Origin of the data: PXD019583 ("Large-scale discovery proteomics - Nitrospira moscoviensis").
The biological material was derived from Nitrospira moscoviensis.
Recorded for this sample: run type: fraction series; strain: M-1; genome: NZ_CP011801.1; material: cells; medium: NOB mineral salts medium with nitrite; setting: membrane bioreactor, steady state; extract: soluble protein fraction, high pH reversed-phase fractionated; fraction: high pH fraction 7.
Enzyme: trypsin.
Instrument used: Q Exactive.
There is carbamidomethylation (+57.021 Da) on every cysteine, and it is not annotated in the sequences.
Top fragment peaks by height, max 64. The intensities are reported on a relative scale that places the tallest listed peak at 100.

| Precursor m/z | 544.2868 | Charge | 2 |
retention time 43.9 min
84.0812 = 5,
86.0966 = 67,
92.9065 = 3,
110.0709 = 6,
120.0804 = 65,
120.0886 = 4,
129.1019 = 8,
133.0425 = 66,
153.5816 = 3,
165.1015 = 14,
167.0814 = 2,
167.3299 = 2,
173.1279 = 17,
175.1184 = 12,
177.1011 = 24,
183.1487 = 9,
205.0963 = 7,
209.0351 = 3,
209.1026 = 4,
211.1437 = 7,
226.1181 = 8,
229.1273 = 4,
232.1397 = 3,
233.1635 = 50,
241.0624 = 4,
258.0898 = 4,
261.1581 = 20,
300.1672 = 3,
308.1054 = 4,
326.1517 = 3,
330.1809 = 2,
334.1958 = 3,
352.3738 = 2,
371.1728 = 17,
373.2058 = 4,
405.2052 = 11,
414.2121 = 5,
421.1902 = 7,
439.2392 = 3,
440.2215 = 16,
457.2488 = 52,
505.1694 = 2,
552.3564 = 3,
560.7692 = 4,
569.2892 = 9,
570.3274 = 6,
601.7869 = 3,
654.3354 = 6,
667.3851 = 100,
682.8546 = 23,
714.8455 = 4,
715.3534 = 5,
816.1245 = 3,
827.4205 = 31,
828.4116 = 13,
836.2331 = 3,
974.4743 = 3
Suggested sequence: IFCPIPQGR
Estimated confidence: 0.99
Elemental formula: C49H78N14O12S
Calculated mass: 1086.5644 Da
Organism: Nitrospira moscoviensis
Neutral mass: 1086.559 Da
Residues the ladder does not order: P6-Q7
Ion assignments: 667.3851: y6+, 86.0966: immonium L/I, 133.0425: immonium C(cam), 120.0804: immonium F, 457.2488: y4+, 233.1635: a2+, 827.4205: y7+, 261.1581: b2+, 371.1728: int. CPI, 440.2215: y4-NH3+, 175.1184: y1+, 183.1487: int. PI-CO, 226.1181: int. PQ, 421.1902: b3+, 211.1437: int. PI, 570.3274: y5+, 414.2121: y7++, 258.0898: int. CP, 308.1054: int. FC, 229.1273: y4++, 334.1958: y6++, 439.2392: y4-H2O+, 974.4743: y8+, 232.1397: y2+